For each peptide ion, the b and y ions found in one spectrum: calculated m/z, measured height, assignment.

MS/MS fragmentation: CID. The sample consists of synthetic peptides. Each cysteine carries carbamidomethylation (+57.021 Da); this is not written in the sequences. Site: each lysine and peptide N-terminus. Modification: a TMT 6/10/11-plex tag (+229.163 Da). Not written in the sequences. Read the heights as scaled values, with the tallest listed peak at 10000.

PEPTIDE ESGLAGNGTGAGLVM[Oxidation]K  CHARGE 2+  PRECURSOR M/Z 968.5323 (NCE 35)
m/z=359.213; RelativeIntensity=2666; assignment=b1,
m/z=376.276; RelativeIntensity=3667; assignment=y1,
m/z=446.245; RelativeIntensity=1666; assignment=b2,
m/z=503.266; RelativeIntensity=3000; assignment=b3,
m/z=523.311; RelativeIntensity=2666; assignment=y2,
m/z=616.350; RelativeIntensity=7998; assignment=b4,
m/z=622.380; RelativeIntensity=1666; assignment=y3,
m/z=687.387; RelativeIntensity=10000; assignment=b5,
m/z=735.464; RelativeIntensity=1000; assignment=y4,
m/z=744.409; RelativeIntensity=3333; assignment=b6,
m/z=792.485; RelativeIntensity=3333; assignment=y5,
m/z=858.452; RelativeIntensity=8999; assignment=b7,
m/z=863.522; RelativeIntensity=1333; assignment=y6,
m/z=915.473; RelativeIntensity=3333; assignment=b8,
m/z=920.544; RelativeIntensity=3667; assignment=y7,
m/z=1016.521; RelativeIntensity=4666; assignment=b9,
m/z=1021.591; RelativeIntensity=1333; assignment=y8,
m/z=1073.542; RelativeIntensity=2000; assignment=b10,
m/z=1078.613; RelativeIntensity=4333; assignment=y9,
m/z=1144.580; RelativeIntensity=6333; assignment=b11,
m/z=1192.656; RelativeIntensity=1333; assignment=y10,
m/z=1201.601; RelativeIntensity=2666; assignment=b12,
m/z=1249.677; RelativeIntensity=6665; assignment=y11,
m/z=1314.685; RelativeIntensity=5669; assignment=b13,
m/z=1320.714; RelativeIntensity=3999; assignment=y12,
m/z=1413.754; RelativeIntensity=8335; assignment=b14,
m/z=1433.798; RelativeIntensity=667; assignment=y13,
m/z=1490.820; RelativeIntensity=1333; assignment=y14,
m/z=1560.789; RelativeIntensity=2000; assignment=b15,
m/z=1577.852; RelativeIntensity=3000; assignment=y15

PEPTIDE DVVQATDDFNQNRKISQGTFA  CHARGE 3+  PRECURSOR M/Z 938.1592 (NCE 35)
m/z=345.197; RelativeIntensity=2000; assignment=b1,
m/z=444.266; RelativeIntensity=1500; assignment=b2,
m/z=540.816; RelativeIntensity=100; assignment=y8++,
m/z=543.334; RelativeIntensity=1400; assignment=b3,
m/z=618.867; RelativeIntensity=200; assignment=y9++,
m/z=671.393; RelativeIntensity=1500; assignment=b4,
m/z=675.888; RelativeIntensity=400; assignment=y10++,
m/z=723.367; RelativeIntensity=300; assignment=y7,
m/z=739.917; RelativeIntensity=900; assignment=y11++,
m/z=742.430; RelativeIntensity=1000; assignment=b5,
m/z=796.939; RelativeIntensity=1200; assignment=y12++,
m/z=843.477; RelativeIntensity=1300; assignment=b6,
m/z=866.926; RelativeIntensity=900; assignment=b13++,
m/z=870.473; RelativeIntensity=10000; assignment=y13++,
m/z=927.987; RelativeIntensity=1700; assignment=y14++,
m/z=958.504; RelativeIntensity=2900; assignment=b7,
m/z=985.500; RelativeIntensity=200; assignment=y15++,
m/z=1036.024; RelativeIntensity=1000; assignment=y16++,
m/z=1045.555; RelativeIntensity=700; assignment=b14++,
m/z=1071.542; RelativeIntensity=1500; assignment=y17++,
m/z=1073.531; RelativeIntensity=4199; assignment=b8,
m/z=1080.625; RelativeIntensity=500; assignment=y8,
m/z=1102.097; RelativeIntensity=300; assignment=b15++,
m/z=1135.572; RelativeIntensity=1100; assignment=y18++,
m/z=1145.613; RelativeIntensity=300; assignment=b16++,
m/z=1185.106; RelativeIntensity=1899; assignment=y19++,
m/z=1209.642; RelativeIntensity=100; assignment=b17++,
m/z=1220.600; RelativeIntensity=200; assignment=b9,
m/z=1234.640; RelativeIntensity=1700; assignment=y20++,
m/z=1236.726; RelativeIntensity=600; assignment=y9,
m/z=1288.677; RelativeIntensity=200; assignment=b19++,
m/z=1334.643; RelativeIntensity=300; assignment=b10,
m/z=1350.769; RelativeIntensity=100; assignment=y10,
m/z=1462.701; RelativeIntensity=300; assignment=b11,
m/z=1478.828; RelativeIntensity=100; assignment=y11,
m/z=1576.744; RelativeIntensity=100; assignment=b12,
m/z=1592.871; RelativeIntensity=300; assignment=y12

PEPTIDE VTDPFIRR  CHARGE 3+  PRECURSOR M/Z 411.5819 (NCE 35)
m/z=175.119; RelativeIntensity=3301; assignment=y1,
m/z=296.190; RelativeIntensity=200; assignment=y4++,
m/z=329.239; RelativeIntensity=200; assignment=b1,
m/z=331.220; RelativeIntensity=700; assignment=y2,
m/z=344.716; RelativeIntensity=10000; assignment=y5++,
m/z=402.230; RelativeIntensity=2100; assignment=y6++,
m/z=430.286; RelativeIntensity=400; assignment=b2,
m/z=444.304; RelativeIntensity=300; assignment=y3,
m/z=529.813; RelativeIntensity=4700; assignment=b7++,
m/z=545.313; RelativeIntensity=6099; assignment=b3,
m/z=591.373; RelativeIntensity=400; assignment=y4,
m/z=688.425; RelativeIntensity=300; assignment=y5,
m/z=902.518; RelativeIntensity=300; assignment=b6,
m/z=904.500; RelativeIntensity=100; assignment=y7

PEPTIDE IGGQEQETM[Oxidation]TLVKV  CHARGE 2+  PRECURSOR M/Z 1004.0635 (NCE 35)
m/z=475.344; RelativeIntensity=7500; assignment=y2,
m/z=574.413; RelativeIntensity=2500; assignment=y3,
m/z=714.398; RelativeIntensity=5000; assignment=b5,
m/z=842.457; RelativeIntensity=2500; assignment=b6,
m/z=945.524; RelativeIntensity=10000; assignment=b13++,
m/z=1433.714; RelativeIntensity=2500; assignment=b11,
m/z=1532.783; RelativeIntensity=5000; assignment=b12,
m/z=1664.873; RelativeIntensity=2500; assignment=y13

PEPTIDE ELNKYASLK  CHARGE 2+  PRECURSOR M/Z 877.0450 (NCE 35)
m/z=359.213; RelativeIntensity=1700; assignment=b1,
m/z=376.276; RelativeIntensity=3501; assignment=y1,
m/z=472.297; RelativeIntensity=1100; assignment=b2,
m/z=489.360; RelativeIntensity=1899; assignment=y2,
m/z=553.834; RelativeIntensity=500; assignment=b5++,
m/z=576.392; RelativeIntensity=3701; assignment=y3,
m/z=584.379; RelativeIntensity=1000; assignment=y6++,
m/z=586.340; RelativeIntensity=900; assignment=b3,
m/z=589.353; RelativeIntensity=700; assignment=b6++,
m/z=632.869; RelativeIntensity=2000; assignment=b7++,
m/z=641.400; RelativeIntensity=1300; assignment=y7++,
m/z=647.429; RelativeIntensity=3601; assignment=y4,
m/z=689.411; RelativeIntensity=1500; assignment=b8++,
m/z=697.942; RelativeIntensity=10000; assignment=y8++,
m/z=810.492; RelativeIntensity=3799; assignment=y5,
m/z=943.598; RelativeIntensity=2800; assignment=b4,
m/z=1106.661; RelativeIntensity=2800; assignment=b5,
m/z=1167.750; RelativeIntensity=1600; assignment=y6,
m/z=1177.698; RelativeIntensity=3999; assignment=b6,
m/z=1264.730; RelativeIntensity=2600; assignment=b7,
m/z=1281.793; RelativeIntensity=1801; assignment=y7,
m/z=1377.814; RelativeIntensity=3000; assignment=b8,
m/z=1394.877; RelativeIntensity=2100; assignment=y8

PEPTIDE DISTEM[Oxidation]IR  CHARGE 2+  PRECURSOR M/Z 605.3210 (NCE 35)
m/z=345.197; RelativeIntensity=10000; assignment=b1,
m/z=545.313; RelativeIntensity=5000; assignment=b3,
m/z=775.404; RelativeIntensity=10000; assignment=b5,
m/z=865.445; RelativeIntensity=5000; assignment=y7,
m/z=922.439; RelativeIntensity=5000; assignment=b6

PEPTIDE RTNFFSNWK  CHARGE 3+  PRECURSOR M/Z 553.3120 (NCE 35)
m/z=193.639; RelativeIntensity=200; assignment=b1++,
m/z=244.163; RelativeIntensity=200; assignment=b2++,
m/z=281.681; RelativeIntensity=200; assignment=y2++,
m/z=301.185; RelativeIntensity=1300; assignment=b3++,
m/z=338.703; RelativeIntensity=300; assignment=y3++,
m/z=374.719; RelativeIntensity=2200; assignment=b4++,
m/z=376.276; RelativeIntensity=10000; assignment=y1,
m/z=386.271; RelativeIntensity=400; assignment=b1,
m/z=448.253; RelativeIntensity=4800; assignment=b5++,
m/z=455.753; RelativeIntensity=100; assignment=y5++,
m/z=487.319; RelativeIntensity=400; assignment=b2,
m/z=491.769; RelativeIntensity=3899; assignment=b6++,
m/z=529.287; RelativeIntensity=600; assignment=y6++,
m/z=548.790; RelativeIntensity=1200; assignment=b7++,
m/z=562.355; RelativeIntensity=6401; assignment=y2,
m/z=586.309; RelativeIntensity=200; assignment=y7++,
m/z=601.362; RelativeIntensity=600; assignment=b3,
m/z=636.832; RelativeIntensity=200; assignment=y8++,
m/z=641.830; RelativeIntensity=3601; assignment=b8++,
m/z=676.398; RelativeIntensity=3999; assignment=y3,
m/z=748.430; RelativeIntensity=1100; assignment=b4,
m/z=763.430; RelativeIntensity=5498; assignment=y4,
m/z=895.499; RelativeIntensity=1000; assignment=b5,
m/z=910.498; RelativeIntensity=1000; assignment=y5,
m/z=982.531; RelativeIntensity=600; assignment=b6,
m/z=1057.567; RelativeIntensity=300; assignment=y6,
m/z=1096.574; RelativeIntensity=1000; assignment=b7,
m/z=1171.610; RelativeIntensity=200; assignment=y7,
m/z=1272.657; RelativeIntensity=100; assignment=y8,
m/z=1282.653; RelativeIntensity=100; assignment=b8

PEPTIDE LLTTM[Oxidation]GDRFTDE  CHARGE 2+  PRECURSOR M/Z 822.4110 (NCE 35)
m/z=343.254; RelativeIntensity=700; assignment=b1,
m/z=456.338; RelativeIntensity=700; assignment=b2,
m/z=557.386; RelativeIntensity=400; assignment=b3,
m/z=567.313; RelativeIntensity=400; assignment=b8++,
m/z=640.847; RelativeIntensity=200; assignment=b9++,
m/z=658.434; RelativeIntensity=300; assignment=b4,
m/z=667.305; RelativeIntensity=2100; assignment=y5,
m/z=691.371; RelativeIntensity=600; assignment=b10++,
m/z=748.884; RelativeIntensity=10000; assignment=b11++,
m/z=782.332; RelativeIntensity=200; assignment=y6,
m/z=805.469; RelativeIntensity=300; assignment=b5,
m/z=839.353; RelativeIntensity=300; assignment=y7,
m/z=977.518; RelativeIntensity=1400; assignment=b7,
m/z=986.388; RelativeIntensity=100; assignment=y8,
m/z=1087.436; RelativeIntensity=300; assignment=y9,
m/z=1188.484; RelativeIntensity=500; assignment=y10,
m/z=1301.568; RelativeIntensity=600; assignment=y11

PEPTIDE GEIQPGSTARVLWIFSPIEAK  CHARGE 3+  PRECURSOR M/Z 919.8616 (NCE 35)
m/z=287.192; RelativeIntensity=317; assignment=b1,
m/z=376.276; RelativeIntensity=2856; assignment=y1,
m/z=393.750; RelativeIntensity=159; assignment=y5++,
m/z=416.234; RelativeIntensity=3015; assignment=b2,
m/z=447.313; RelativeIntensity=3333; assignment=y2,
m/z=529.318; RelativeIntensity=2380; assignment=b3,
m/z=576.355; RelativeIntensity=2063; assignment=y3,
m/z=613.838; RelativeIntensity=1904; assignment=b10++,
m/z=657.377; RelativeIntensity=5874; assignment=b4,
m/z=660.382; RelativeIntensity=317; assignment=y9++,
m/z=663.372; RelativeIntensity=952; assignment=b11++,
m/z=689.440; RelativeIntensity=635; assignment=y4,
m/z=716.924; RelativeIntensity=476; assignment=y10++,
m/z=719.914; RelativeIntensity=2222; assignment=b12++,
m/z=754.430; RelativeIntensity=317; assignment=b5,
m/z=766.458; RelativeIntensity=476; assignment=y11++,
m/z=786.492; RelativeIntensity=8413; assignment=y5,
m/z=811.451; RelativeIntensity=476; assignment=b6,
m/z=812.954; RelativeIntensity=4761; assignment=b13++,
m/z=844.508; RelativeIntensity=1111; assignment=y12++,
m/z=869.496; RelativeIntensity=6509; assignment=b14++,
m/z=873.524; RelativeIntensity=3491; assignment=y6,
m/z=880.027; RelativeIntensity=1111; assignment=y13++,
m/z=898.483; RelativeIntensity=5713; assignment=b7,
m/z=930.551; RelativeIntensity=476; assignment=y14++,
m/z=943.030; RelativeIntensity=4285; assignment=b15++,
m/z=974.067; RelativeIntensity=793; assignment=y15++,
m/z=986.546; RelativeIntensity=6509; assignment=b16++,
m/z=999.531; RelativeIntensity=317; assignment=b8,
m/z=1002.578; RelativeIntensity=793; assignment=y16++,
m/z=1020.593; RelativeIntensity=4443; assignment=y7,
m/z=1035.073; RelativeIntensity=635; assignment=b17++,
m/z=1051.104; RelativeIntensity=10000; assignment=y17++,
m/z=1070.568; RelativeIntensity=952; assignment=b9,
m/z=1091.615; RelativeIntensity=2063; assignment=b18++,
m/z=1115.133; RelativeIntensity=3809; assignment=y18++,
m/z=1133.677; RelativeIntensity=1746; assignment=y8,
m/z=1156.136; RelativeIntensity=5874; assignment=b19++,
m/z=1171.675; RelativeIntensity=5396; assignment=y19++,
m/z=1191.655; RelativeIntensity=3174; assignment=b20++,
m/z=1226.669; RelativeIntensity=317; assignment=b10,
m/z=1236.197; RelativeIntensity=1111; assignment=y20++,
m/z=1319.756; RelativeIntensity=1111; assignment=y9,
m/z=1325.737; RelativeIntensity=159; assignment=b11,
m/z=1432.840; RelativeIntensity=635; assignment=y10,
m/z=1438.822; RelativeIntensity=317; assignment=b12,
m/z=1531.909; RelativeIntensity=476; assignment=y11,
m/z=1624.901; RelativeIntensity=317; assignment=b13,
m/z=1737.985; RelativeIntensity=317; assignment=b14,
m/z=1885.053; RelativeIntensity=159; assignment=b15

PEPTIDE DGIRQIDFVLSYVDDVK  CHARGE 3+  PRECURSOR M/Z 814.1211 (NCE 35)
m/z=336.206; RelativeIntensity=600; assignment=b4++,
m/z=345.197; RelativeIntensity=1300; assignment=b1,
m/z=376.276; RelativeIntensity=3899; assignment=y1,
m/z=400.235; RelativeIntensity=500; assignment=b5++,
m/z=402.219; RelativeIntensity=200; assignment=b2,
m/z=456.777; RelativeIntensity=700; assignment=b6++,
m/z=475.344; RelativeIntensity=7500; assignment=y2,
m/z=484.269; RelativeIntensity=200; assignment=y6++,
m/z=514.290; RelativeIntensity=8999; assignment=b7++,
m/z=515.303; RelativeIntensity=7300; assignment=b3,
m/z=527.785; RelativeIntensity=100; assignment=y7++,
m/z=584.327; RelativeIntensity=200; assignment=y8++,
m/z=587.825; RelativeIntensity=3401; assignment=b8++,
m/z=590.371; RelativeIntensity=5601; assignment=y3,
m/z=633.861; RelativeIntensity=100; assignment=y9++,
m/z=637.359; RelativeIntensity=4399; assignment=b9++,
m/z=671.404; RelativeIntensity=300; assignment=b4,
m/z=693.901; RelativeIntensity=9702; assignment=b10++,
m/z=705.398; RelativeIntensity=8501; assignment=y4,
m/z=707.395; RelativeIntensity=600; assignment=y10++,
m/z=737.417; RelativeIntensity=8301; assignment=b11++,
m/z=764.908; RelativeIntensity=200; assignment=y11++,
m/z=799.462; RelativeIntensity=800; assignment=b5,
m/z=804.466; RelativeIntensity=3799; assignment=y5,
m/z=818.948; RelativeIntensity=2800; assignment=b12++,
m/z=868.483; RelativeIntensity=7202; assignment=b13++,
m/z=885.480; RelativeIntensity=200; assignment=y13++,
m/z=912.546; RelativeIntensity=200; assignment=b6,
m/z=925.996; RelativeIntensity=7998; assignment=b14++,
m/z=963.530; RelativeIntensity=100; assignment=y14++,
m/z=967.530; RelativeIntensity=2600; assignment=y6,
m/z=983.510; RelativeIntensity=10000; assignment=b15++,
m/z=1020.072; RelativeIntensity=300; assignment=y15++,
m/z=1027.573; RelativeIntensity=1000; assignment=b7,
m/z=1033.044; RelativeIntensity=3501; assignment=b16++,
m/z=1048.583; RelativeIntensity=1801; assignment=y16++,
m/z=1054.562; RelativeIntensity=3501; assignment=y7,
m/z=1167.646; RelativeIntensity=1300; assignment=y8,
m/z=1174.642; RelativeIntensity=400; assignment=b8,
m/z=1266.714; RelativeIntensity=300; assignment=y9,
m/z=1273.710; RelativeIntensity=1000; assignment=b9,
m/z=1386.794; RelativeIntensity=700; assignment=b10,
m/z=1413.783; RelativeIntensity=2400; assignment=y10,
m/z=1473.826; RelativeIntensity=500; assignment=b11,
m/z=1528.810; RelativeIntensity=100; assignment=y11,
m/z=1636.890; RelativeIntensity=100; assignment=b12

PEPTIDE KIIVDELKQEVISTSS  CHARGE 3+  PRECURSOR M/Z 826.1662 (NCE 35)
m/z=294.130; RelativeIntensity=185; assignment=y3,
m/z=350.760; RelativeIntensity=370; assignment=b2++,
m/z=407.302; RelativeIntensity=741; assignment=b3++,
m/z=456.836; RelativeIntensity=555; assignment=b4++,
m/z=494.246; RelativeIntensity=370; assignment=y5,
m/z=514.349; RelativeIntensity=4073; assignment=b5++,
m/z=578.871; RelativeIntensity=1482; assignment=b6++,
m/z=587.428; RelativeIntensity=185; assignment=b1,
m/z=593.314; RelativeIntensity=185; assignment=y6,
m/z=635.413; RelativeIntensity=926; assignment=b7++,
m/z=722.357; RelativeIntensity=5371; assignment=y7,
m/z=725.404; RelativeIntensity=185; assignment=y11++,
m/z=813.596; RelativeIntensity=926; assignment=b3,
m/z=878.071; RelativeIntensity=1111; assignment=b9++,
m/z=912.665; RelativeIntensity=185; assignment=b4,
m/z=942.592; RelativeIntensity=5000; assignment=b10++,
m/z=992.127; RelativeIntensity=9629; assignment=b11++,
m/z=1027.692; RelativeIntensity=555; assignment=b5,
m/z=1048.669; RelativeIntensity=10000; assignment=b12++,
m/z=1092.185; RelativeIntensity=2778; assignment=b13++,
m/z=1142.708; RelativeIntensity=370; assignment=b14++,
m/z=1156.734; RelativeIntensity=185; assignment=b6,
m/z=1207.673; RelativeIntensity=370; assignment=y9,
m/z=1449.800; RelativeIntensity=370; assignment=y11